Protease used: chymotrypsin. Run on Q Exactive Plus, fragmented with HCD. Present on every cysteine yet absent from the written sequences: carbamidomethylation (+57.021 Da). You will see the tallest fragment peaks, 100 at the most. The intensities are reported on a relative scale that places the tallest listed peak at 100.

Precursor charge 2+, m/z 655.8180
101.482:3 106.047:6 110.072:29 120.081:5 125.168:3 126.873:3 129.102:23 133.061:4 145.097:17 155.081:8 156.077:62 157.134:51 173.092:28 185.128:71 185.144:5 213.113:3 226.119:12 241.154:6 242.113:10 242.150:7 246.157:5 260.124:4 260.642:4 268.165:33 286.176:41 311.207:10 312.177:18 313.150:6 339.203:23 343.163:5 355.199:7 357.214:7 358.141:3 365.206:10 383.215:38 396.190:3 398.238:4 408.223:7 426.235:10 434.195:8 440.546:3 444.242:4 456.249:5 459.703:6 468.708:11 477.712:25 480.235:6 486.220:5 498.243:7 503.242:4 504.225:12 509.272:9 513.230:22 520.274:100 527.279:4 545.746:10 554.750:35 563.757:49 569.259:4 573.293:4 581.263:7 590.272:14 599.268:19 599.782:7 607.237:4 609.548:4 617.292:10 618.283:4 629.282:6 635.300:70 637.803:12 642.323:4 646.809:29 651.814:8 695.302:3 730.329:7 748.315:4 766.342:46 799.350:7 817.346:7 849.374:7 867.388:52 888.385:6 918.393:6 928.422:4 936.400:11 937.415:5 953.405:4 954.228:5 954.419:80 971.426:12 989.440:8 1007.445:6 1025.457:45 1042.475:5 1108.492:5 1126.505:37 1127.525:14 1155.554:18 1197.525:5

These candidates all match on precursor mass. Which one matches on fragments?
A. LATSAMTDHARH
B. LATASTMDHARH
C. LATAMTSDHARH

B, i.e. LATASTMDHARH. Counting the matched b and y ions gives 18 for A, 21 for B and 18 for C.

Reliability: high
Fragment matches: 520.274 y4; 954.419 y8; 185.128 b2; 635.300 y5; 156.077 y1; 867.388 y7; 157.134 a2; 563.757 y10(2+); 766.342 y6; 1025.457 y9; 286.176 b3; 383.215 y3; 1126.505 y10; 554.750 y10-H2O(2+); 268.165 b3-H2O; 110.072 imm. H; 646.809 precursor-H2O(2+); 173.092 int(AT); 477.712 y8(2+); 339.203 b4-H2O; 513.230 y9(2+); 599.268 y11(2+); 312.177 y2; 1155.554 b11; 145.097 int(AT-CO); 590.272 y11-H2O(2+); 504.225 y9-H2O(2+); 468.708 y8-H2O(2+); 936.400 y8-H2O; 242.113 int(TAS-H2O); 365.206 y3-H2O; 617.292 y5-H2O; 426.235 b5-H2O; 434.195 y7(2+); 155.081 int(AT-H2O); 849.374 y7-H2O; 357.214 b4; 1007.445 y9-H2O; 480.235 int(DHAR); 1108.492 y10-H2O; 444.242 b5; 527.279 b6-H2O; 928.422 b9; 260.124 int(TAS); 503.242 y4-NH3